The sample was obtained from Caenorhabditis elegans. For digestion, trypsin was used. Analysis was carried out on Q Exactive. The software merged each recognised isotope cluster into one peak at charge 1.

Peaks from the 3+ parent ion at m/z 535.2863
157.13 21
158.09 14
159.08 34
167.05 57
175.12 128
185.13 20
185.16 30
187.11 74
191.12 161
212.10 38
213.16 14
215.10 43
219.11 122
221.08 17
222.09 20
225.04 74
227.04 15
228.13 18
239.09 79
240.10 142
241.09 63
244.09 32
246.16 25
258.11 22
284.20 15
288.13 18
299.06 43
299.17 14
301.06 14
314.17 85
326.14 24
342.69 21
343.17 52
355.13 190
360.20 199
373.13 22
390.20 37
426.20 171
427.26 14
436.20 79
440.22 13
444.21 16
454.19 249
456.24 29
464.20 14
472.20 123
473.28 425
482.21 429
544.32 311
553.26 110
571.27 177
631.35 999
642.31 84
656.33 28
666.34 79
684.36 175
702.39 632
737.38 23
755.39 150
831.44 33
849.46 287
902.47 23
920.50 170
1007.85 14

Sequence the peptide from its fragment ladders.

With a charge of 3+, the precursor at m/z 535.2863 amounts to 1602.837 Da as a neutral molecule.

y-ion ladder, read starting at the C-terminus, from H2O plus a proton (19.018):
y1 175.12: +156.10 = R
y2 246.16: +71.04 = A
y3 360.20: +114.04 = N
y4 473.28: +113.08 = L/I
y5 544.32: +71.04 = A
y6 631.35: +87.03 = S
y7 702.39: +71.04 = A
y8 849.46: +147.07 = F
y9 920.50: +71.04 = A
Mass difference, last y ion to MH+: 683.34 = residues not identified by this step

b series (read from the N-terminus; start 1.007, a proton):
b2 258.11: +257.10 = a gap consistent with A + W, or C(+57.02) + P, or E + Q
b3 373.13: +115.02 = D
b4 472.20: +99.07 = V
b5 571.27: +99.07 = V
b6 684.36: +113.09 = L/I
b7 755.39: +71.03 = A

From these steps alone: <gap 257.10>DVVLAFASALNAR. Each L may be isoleucine.

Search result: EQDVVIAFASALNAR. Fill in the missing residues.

Gap 257.10 -> EQ (257.101)
Total: 1602.837 Da calculated, 1602.837 Da from the precursor.

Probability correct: 99%
Fragment annotation:
internal IA-28	157.13
y1-17	158.09
internal AS	159.08
y1	175.12
internal IA	185.13
internal VI-28	185.16
internal DV-28	187.11
internal AF-28	191.12
internal VI	213.16
internal DV	215.10
internal AF	219.11
internal LN	228.13
b2-18	240.10
internal QD	244.09
y2	246.16
b2	258.11
internal VIA	284.20
internal ALN	299.17
internal DVV	314.17
y3-17	343.17
b3-18	355.13
y3	360.20
b3	373.13
internal DVVI	427.26
a4	444.21
b4-18	454.19
b4	472.20
y4	473.28
y5	544.32
b5-18	553.26
b5	571.27
y6	631.35
b6-18	666.34
b6	684.36
y7	702.39
b7-18	737.38
b7	755.39
y8-18	831.44
y8	849.46
y9	920.50